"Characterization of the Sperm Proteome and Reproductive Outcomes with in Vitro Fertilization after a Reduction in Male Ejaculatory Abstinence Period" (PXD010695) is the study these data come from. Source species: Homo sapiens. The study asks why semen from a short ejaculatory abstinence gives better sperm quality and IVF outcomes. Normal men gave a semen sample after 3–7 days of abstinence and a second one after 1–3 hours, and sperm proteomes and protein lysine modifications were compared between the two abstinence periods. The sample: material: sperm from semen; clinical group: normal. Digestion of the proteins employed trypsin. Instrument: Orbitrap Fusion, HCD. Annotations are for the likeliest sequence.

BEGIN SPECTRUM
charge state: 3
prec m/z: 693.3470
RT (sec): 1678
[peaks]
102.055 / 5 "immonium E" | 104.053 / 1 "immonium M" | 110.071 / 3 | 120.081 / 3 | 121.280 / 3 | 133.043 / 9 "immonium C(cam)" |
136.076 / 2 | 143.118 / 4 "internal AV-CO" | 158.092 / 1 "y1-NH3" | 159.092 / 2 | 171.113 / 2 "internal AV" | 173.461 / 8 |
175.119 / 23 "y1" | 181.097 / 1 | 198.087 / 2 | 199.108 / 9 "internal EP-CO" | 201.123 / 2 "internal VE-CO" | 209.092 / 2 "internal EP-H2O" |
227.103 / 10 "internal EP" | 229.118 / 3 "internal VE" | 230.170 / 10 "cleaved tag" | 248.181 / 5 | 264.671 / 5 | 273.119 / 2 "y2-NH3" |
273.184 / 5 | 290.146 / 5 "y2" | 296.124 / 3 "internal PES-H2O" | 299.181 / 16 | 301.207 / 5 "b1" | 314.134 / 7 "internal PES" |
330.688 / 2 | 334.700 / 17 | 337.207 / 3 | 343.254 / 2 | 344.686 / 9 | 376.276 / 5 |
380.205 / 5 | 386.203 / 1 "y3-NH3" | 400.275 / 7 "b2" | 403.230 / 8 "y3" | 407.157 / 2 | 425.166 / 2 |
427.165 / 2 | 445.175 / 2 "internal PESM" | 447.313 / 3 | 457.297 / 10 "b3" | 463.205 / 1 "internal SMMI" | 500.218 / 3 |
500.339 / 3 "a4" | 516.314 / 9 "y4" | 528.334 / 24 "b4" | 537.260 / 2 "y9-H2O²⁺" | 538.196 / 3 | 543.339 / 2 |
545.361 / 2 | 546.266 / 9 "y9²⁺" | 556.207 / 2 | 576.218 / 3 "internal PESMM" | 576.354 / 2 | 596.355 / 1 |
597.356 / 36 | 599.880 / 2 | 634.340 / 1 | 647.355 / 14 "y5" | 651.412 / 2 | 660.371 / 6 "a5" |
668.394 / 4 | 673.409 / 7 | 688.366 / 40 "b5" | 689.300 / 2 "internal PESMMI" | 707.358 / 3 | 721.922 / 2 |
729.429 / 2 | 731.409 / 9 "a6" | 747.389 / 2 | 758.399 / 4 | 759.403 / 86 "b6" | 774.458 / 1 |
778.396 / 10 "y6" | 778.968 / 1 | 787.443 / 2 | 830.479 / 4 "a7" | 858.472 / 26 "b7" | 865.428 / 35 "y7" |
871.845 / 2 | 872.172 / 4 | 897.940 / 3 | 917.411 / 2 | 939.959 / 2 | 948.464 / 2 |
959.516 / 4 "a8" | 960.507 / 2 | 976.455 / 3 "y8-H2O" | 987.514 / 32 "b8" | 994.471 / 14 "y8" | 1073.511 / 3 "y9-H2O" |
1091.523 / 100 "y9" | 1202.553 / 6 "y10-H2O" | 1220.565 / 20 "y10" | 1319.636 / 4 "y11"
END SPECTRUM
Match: [+229.1629]-AVGAC[+57.0215]AVEPESMMIIDR, confident
Mods: a TMT 6/10/11-plex tag on the N-terminus and carbamidomethylation on C5
Formula: C84[13C]4H149N22[15N]O28S3
Explained intensity: 75%
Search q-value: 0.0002
From protein: Outer dynein arm-docking complex subunit 2 (ODAD2, Q5T2S8)
Protein's organism: Homo sapiens
Stretches of unproven order: none